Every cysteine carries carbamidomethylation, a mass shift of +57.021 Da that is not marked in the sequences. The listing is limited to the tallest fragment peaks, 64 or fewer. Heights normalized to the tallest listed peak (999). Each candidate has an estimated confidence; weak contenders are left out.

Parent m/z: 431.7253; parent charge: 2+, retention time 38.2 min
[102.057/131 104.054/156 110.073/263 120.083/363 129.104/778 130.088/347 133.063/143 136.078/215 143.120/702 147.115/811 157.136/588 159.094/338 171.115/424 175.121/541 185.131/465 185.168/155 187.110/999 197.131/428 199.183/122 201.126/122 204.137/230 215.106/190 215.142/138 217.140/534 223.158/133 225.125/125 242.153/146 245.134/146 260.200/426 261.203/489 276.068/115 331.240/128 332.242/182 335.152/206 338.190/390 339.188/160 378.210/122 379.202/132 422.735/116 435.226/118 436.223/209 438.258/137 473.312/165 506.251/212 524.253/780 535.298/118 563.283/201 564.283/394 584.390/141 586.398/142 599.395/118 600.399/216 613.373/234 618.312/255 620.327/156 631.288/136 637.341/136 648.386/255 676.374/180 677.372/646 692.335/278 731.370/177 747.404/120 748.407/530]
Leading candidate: GLWTEEK [more likely than not]
Precursor neutral mass: 861.436 Da
Assignments:
y1	147.12
y4	506.25
y5	692.34
b2	171.12
y1-NH3	130.09
b3-H2O	339.19
a2	143.12
immonium W	159.09

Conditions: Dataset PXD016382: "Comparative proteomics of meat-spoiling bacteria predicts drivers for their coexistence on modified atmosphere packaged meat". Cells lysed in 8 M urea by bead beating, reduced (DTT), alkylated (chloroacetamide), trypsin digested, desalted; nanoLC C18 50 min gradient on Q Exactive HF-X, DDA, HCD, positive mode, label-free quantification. The sample: material: bacterial cells; medium: meat simulation medium; time: exponential growth phase. Protease for the digest: trypsin. Mass spectrometer Q Exactive HF-X, fragmentation HCD.